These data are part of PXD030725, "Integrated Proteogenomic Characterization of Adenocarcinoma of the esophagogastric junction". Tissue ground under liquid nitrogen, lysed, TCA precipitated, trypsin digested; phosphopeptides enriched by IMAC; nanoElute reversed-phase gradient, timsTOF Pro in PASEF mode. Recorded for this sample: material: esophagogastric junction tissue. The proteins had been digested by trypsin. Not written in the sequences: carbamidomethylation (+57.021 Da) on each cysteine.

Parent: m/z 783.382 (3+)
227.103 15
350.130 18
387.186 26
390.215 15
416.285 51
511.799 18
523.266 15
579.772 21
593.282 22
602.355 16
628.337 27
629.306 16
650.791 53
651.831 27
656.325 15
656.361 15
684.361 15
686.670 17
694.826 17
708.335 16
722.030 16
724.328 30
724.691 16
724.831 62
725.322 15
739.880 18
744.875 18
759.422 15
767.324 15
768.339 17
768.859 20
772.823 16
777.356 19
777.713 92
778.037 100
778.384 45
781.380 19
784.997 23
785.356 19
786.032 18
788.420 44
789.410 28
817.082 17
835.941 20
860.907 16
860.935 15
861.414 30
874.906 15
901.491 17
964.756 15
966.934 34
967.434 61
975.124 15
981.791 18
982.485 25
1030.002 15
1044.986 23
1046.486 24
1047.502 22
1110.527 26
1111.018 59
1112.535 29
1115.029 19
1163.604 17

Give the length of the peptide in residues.
21 residues.

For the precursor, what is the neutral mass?
The neutral mass is 2347.124 Da, from (m/z − 1.00728) × 3.

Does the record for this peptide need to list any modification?
No reportable modification.

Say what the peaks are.
416.285 (y4+); 602.355 (y6+ +AD); 788.420 (y8+ +AD); 901.491 (y9+ +I); 1163.604 (y11+ +DF); 1110.527 (y20++); 387.186 (b3+ +KEE); 629.306 (b5+ +LE); 593.282 (b10++); 650.791 (b11++ +D); 724.328 (b12++ +F); 966.934 (b17++); 1044.986 (b19++ +VG); 777.713 (p-NH3+++); 967.434 (b17++ 13C)

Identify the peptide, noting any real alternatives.
KEELEGQSFHDFIADADVGLK
Estimated probability: 0.99

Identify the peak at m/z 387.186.
The signal at m/z 387.186 is annotated b3+: the first 3 residues (KEE), charge 1+.

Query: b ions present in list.
b3, b5, b10, b11, b12, b17 and b19.